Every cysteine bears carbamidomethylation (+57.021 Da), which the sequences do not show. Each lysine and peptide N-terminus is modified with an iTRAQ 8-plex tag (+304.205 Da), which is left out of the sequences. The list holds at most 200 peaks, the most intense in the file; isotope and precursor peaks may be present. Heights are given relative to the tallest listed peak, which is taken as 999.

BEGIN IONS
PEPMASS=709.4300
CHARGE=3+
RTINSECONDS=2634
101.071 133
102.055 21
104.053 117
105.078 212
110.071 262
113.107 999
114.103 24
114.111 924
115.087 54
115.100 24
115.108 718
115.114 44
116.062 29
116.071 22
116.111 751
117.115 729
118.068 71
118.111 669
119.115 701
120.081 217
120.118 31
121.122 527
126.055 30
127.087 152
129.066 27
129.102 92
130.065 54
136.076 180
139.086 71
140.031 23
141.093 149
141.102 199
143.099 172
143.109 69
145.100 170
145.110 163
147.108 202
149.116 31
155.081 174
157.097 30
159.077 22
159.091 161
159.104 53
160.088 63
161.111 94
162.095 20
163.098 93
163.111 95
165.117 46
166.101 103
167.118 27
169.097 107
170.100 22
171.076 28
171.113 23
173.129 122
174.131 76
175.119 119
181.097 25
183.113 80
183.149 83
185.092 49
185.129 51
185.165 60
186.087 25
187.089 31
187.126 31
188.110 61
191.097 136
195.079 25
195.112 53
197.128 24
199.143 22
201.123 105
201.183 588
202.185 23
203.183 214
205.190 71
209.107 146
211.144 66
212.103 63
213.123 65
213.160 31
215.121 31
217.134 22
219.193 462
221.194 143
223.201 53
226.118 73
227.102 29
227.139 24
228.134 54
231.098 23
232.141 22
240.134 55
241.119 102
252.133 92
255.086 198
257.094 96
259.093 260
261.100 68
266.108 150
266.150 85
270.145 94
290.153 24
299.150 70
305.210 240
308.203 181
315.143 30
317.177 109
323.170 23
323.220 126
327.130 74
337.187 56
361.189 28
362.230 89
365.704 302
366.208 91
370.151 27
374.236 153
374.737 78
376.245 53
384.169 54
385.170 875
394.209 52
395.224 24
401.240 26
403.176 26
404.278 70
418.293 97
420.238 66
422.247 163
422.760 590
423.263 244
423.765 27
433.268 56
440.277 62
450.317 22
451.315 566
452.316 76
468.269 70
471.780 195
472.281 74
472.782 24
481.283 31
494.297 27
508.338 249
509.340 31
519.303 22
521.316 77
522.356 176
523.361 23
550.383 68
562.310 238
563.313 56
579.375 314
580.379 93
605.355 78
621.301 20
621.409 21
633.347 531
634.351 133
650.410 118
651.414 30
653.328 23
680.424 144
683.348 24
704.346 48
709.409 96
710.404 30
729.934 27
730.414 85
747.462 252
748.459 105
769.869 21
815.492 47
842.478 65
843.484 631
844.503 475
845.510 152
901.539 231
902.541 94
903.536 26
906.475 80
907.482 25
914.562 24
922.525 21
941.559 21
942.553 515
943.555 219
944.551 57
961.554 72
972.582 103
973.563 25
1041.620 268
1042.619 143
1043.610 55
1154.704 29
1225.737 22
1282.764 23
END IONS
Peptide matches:
  GAEAPLVVIAGPPAAGK [0.99]
Calculated mass: 2125.2720 Da
Mass error: -1.8 ppm
Backbone bonds with an ion: 15 of 16
Precursor neutral mass: 2125.268 Da
Stretches of unproven order: P5-L6
Matched peaks: 451.315 = y1, 508.338 = y2, 579.375 = y3, 650.410 = y4, 747.462 = y5, 374.236 = y5 2+, 422.760 = y6 2+, 901.539 = y7, 972.582 = y8, 362.230 = b1, 433.268 = b2, 562.310 = b3, 633.347 = b4, 843.484 = b6, 942.553 = b7, 1041.620 = b8, 1154.704 = b9, 1225.737 = b10, 1282.764 = b11, 605.355 = a4, 815.492 = a6, 914.562 = a7, 226.118 = internal-AGP, 240.134 = internal-PAA, 252.133 = internal-GPP, 266.150 = internal-PPA, 323.170 = internal-AGPP, 337.187 = internal-PPAA, 394.209 = internal-PPAAG, 102.055 = imm. E, 305.210 = tag ion, 113.107 = tag reporter, 114.103 = tag reporter, 114.111 = tag reporter, 115.108 = tag reporter, 115.114 = tag reporter, 116.111 = tag reporter, 117.115 = tag reporter, 118.111 = tag reporter, 119.115 = tag reporter, 120.118 = tag reporter, 121.122 = tag reporter, 374.737 = y5 2+ iso1, 423.263 = y6 2+ iso1, 423.765 = y6 2+ iso2, 452.316 = y1 iso1, 509.340 = y2 iso1, 563.313 = b3 iso1, 580.379 = y3 iso1, 634.351 = b4 iso1, 651.414 = y4 iso1, 748.459 = y5 iso1, 902.541 = y7 iso1, 943.555 = b7 iso1, 944.551 = b7 iso2, 1042.619 = b8 iso1

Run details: Organism: Prorocentrum donghaiense. Enzymatic digestion was performed using trypsin. Setup: Q Exactive, HCD.